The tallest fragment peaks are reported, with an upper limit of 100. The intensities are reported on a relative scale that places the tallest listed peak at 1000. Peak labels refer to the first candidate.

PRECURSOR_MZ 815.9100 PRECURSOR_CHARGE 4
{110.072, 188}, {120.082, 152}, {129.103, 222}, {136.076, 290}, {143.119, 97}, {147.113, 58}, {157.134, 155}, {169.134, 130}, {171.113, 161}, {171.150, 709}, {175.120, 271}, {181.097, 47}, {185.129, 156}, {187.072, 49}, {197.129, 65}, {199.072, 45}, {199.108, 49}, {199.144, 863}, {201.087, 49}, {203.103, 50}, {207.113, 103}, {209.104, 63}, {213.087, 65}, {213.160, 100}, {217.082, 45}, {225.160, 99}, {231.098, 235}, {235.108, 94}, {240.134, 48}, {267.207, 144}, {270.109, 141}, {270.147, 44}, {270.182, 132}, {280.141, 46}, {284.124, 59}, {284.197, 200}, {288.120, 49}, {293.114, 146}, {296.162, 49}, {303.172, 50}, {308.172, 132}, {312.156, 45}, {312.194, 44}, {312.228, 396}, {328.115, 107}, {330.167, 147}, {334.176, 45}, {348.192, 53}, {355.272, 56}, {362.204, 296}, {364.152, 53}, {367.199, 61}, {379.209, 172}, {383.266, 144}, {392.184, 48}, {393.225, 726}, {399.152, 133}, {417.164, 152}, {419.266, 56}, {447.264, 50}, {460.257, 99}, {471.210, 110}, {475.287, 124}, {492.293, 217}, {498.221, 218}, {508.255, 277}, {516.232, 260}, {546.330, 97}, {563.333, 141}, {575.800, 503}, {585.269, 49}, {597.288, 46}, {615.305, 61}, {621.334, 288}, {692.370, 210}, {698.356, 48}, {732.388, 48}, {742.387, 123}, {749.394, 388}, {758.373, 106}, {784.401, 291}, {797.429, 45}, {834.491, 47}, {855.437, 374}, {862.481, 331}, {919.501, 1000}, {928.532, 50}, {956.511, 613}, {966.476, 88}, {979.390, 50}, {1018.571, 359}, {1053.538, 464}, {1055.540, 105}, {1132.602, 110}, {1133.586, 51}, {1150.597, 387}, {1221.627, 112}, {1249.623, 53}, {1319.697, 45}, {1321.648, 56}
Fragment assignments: y3 (393.23), y10^2 (575.80), y9 (1053.54), y10 (1150.60), y7 (855.44), y6 (784.40), imm(Y) (136.08), y5 (621.33), y4 (508.26), y1 (175.12), LIG internal (284.20), imm(F) (120.08), ADTE internal (417.16), TLN[Deamidated] internal (330.17), ADT-H2O internal (270.11), y11 (1221.63), APPT internal (367.20), PAD internal (284.12), AYI internal (348.19), PPT internal (296.16), b2 (187.07), ADT internal (288.12), YID internal (392.18), TLN[Deamidated]-H2O internal (312.16), PTA internal (270.15)
Top candidate: GELIGTLN[Deamidated]AAKVPADTEVVC[Carbamidomethyl]APPTAYIDFAR
Assignment confidence: possible
Close rivals: GELIGTLNAAKVPADTEVVC[Carbamidomethyl]APPTAYIDFAR at M+1 (unlikely)
The 1 Da shift has two readings: isotope or deamidation.
Protein: Triosephosphate isomerase (TPI1, P60174)
Species: Homo sapiens
Neutral mass: 3259.611 Da

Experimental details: The sample analysed here came from Homo sapiens. The experiment used HCD for fragmentation.